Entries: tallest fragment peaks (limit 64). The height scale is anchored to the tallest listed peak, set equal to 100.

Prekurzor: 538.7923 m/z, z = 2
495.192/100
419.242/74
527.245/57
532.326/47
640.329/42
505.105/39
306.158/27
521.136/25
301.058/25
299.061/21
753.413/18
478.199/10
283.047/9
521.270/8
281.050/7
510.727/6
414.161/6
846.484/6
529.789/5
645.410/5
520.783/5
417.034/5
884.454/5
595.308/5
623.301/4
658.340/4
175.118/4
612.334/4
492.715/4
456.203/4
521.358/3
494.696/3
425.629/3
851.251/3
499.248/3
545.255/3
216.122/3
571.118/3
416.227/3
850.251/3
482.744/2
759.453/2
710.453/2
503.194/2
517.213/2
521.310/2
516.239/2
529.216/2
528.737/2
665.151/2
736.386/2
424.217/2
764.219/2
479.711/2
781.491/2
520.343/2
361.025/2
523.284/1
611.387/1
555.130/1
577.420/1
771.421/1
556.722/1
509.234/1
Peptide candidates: {"ETSNLIIMR": "99%"}
PTMs: none
Molecular formula: C45H81N13O15S
Theoretical neutral mass: 1075.5696 Da
Mass error: +0.4 ppm
Cleavages seen: 7 of 8
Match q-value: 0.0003
Protein's organism: Homo sapiens
Peak labels: 175.12 y1, 306.16 y2, 414.16 b4-18, 419.24 y3, 527.25 b5-18, 529.79 parent-18(2+), 532.33 y4, 545.26 b5, 640.33 b6-18, 645.41 y5, 658.34 b6, 753.41 b7-18, 759.45 y6, 771.42 b7, 846.48 y7, 884.45 b8-18

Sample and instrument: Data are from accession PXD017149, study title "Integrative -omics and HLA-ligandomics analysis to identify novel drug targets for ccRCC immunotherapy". This one is from Homo sapiens. Sample details: material: tumor tissue; clinical group: clear cell renal cell carcinoma; extract: HLA class I peptides (W6/32 immunoprecipitation). No protease digestion was performed before the peptides were measured. Tandem mass spectra were obtained on LTQ Orbitrap by means of CID fragmentation.